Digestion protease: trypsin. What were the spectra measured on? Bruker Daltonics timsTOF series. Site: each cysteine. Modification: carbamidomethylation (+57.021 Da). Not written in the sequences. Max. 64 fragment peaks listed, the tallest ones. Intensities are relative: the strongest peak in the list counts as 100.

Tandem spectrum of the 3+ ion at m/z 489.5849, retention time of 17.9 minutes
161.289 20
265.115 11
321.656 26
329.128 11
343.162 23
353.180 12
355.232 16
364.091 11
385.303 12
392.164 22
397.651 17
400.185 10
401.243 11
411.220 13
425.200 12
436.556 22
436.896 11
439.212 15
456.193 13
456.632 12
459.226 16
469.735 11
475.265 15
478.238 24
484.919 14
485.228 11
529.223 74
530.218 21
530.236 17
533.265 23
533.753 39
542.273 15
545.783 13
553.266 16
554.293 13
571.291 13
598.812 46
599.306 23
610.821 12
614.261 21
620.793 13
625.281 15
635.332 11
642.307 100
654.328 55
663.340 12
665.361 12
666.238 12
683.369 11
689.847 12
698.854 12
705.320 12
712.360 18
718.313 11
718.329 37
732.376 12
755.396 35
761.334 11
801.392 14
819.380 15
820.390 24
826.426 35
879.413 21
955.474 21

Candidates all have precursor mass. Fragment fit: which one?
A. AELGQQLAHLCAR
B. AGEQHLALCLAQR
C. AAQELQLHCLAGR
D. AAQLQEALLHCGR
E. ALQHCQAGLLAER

The answer is D. How many b and y ions does each candidate match? 0 for A, 0 for B, 3 for C, 12 for D and 0 for E.

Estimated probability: 99%
Assignments:
| m/z | ion |
|---|---|
| 642.307 | y(5) |
| 529.223 | y(4) |
| 654.328 | y(11)-NH3++ |
| 598.812 | y(10)++ |
| 533.753 | y(9)-NH3++ |
| 826.426 | y(7) |
| 755.396 | y(6) |
| 321.656 | y(5)++ |
| 478.238 | y(8)++ |
| 533.265 | y(9)-H2O++ |
| 392.164 | y(3) |
| 955.474 | y(8) |
| 712.360 | b(7) |
| 542.273 | y(9)++ |
| 625.281 | y(5)-NH3 |
| 689.847 | y(12)-NH3++ |
| 469.735 | y(8)-NH3++ |
| 265.115 | y(4)++ |